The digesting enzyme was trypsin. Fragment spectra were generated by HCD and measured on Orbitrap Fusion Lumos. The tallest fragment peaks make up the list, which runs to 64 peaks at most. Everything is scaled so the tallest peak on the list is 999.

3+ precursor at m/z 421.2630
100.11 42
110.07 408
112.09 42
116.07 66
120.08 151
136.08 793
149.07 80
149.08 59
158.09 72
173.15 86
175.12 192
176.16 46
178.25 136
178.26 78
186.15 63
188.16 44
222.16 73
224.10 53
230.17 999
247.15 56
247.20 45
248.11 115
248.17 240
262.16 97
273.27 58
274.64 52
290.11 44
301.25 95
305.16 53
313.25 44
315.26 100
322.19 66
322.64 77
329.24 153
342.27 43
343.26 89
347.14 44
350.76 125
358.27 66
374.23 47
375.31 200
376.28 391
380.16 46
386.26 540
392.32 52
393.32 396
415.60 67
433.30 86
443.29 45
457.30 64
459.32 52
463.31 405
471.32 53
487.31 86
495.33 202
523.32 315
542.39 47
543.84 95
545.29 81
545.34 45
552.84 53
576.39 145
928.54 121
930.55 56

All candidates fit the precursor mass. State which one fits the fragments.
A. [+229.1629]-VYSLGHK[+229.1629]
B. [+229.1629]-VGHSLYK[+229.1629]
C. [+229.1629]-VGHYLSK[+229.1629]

Choose C, [+229.1629]-VGHYLSK[+229.1629].

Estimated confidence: 0.95
What each peak is: 376.28 (y1), 463.31 (y2), 576.39 (y3), 329.24 (b1), 386.26 (b2), 523.32 (b3), 262.16 (b3^2), 301.25 (a1), 358.27 (a2), 495.33 (a3), 110.07 (immonium H), 136.08 (immonium Y), 230.17 (whole tag)